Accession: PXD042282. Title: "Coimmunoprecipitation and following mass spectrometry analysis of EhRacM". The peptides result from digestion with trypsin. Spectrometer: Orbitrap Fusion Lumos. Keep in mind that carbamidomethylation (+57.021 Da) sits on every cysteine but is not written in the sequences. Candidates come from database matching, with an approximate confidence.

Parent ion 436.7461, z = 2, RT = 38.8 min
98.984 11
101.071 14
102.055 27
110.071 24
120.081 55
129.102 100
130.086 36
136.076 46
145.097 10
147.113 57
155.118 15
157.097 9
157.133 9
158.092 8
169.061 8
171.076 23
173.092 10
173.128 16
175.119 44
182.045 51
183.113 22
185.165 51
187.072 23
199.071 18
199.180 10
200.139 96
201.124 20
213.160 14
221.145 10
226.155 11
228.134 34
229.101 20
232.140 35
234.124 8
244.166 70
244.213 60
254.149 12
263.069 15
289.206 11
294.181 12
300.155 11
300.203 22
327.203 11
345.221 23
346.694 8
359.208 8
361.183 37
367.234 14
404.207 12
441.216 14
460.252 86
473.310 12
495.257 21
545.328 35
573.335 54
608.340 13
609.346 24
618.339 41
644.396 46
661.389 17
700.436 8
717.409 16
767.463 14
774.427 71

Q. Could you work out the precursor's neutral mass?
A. Neutral mass = 2 × (m/z − 1.00728) = 871.478 Da.

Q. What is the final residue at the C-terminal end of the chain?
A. Arginine, R.

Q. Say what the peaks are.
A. a1 (102.055) | y1-NH3 (158.092) | b2-H2O (169.061) | y1 (175.119) | b2 (187.072) | y2 (232.140) | b3 (300.155) | y3 (361.183) | y4 (460.252) | y5 (573.335)

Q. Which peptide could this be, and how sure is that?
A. EGIIVEGR, probability 99%

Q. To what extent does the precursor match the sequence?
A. Since the calculated m/z is 436.7454, the error works out to +1.5 ppm.

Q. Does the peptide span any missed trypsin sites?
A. Zero missed sites.

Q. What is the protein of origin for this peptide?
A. Uncharacterized protein (EHI_083620, C4M946), residues 1552 to 1559.

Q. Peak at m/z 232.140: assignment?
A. m/z 232.140 is identified as y2, representing the last 2 residues (GR), charge 1+.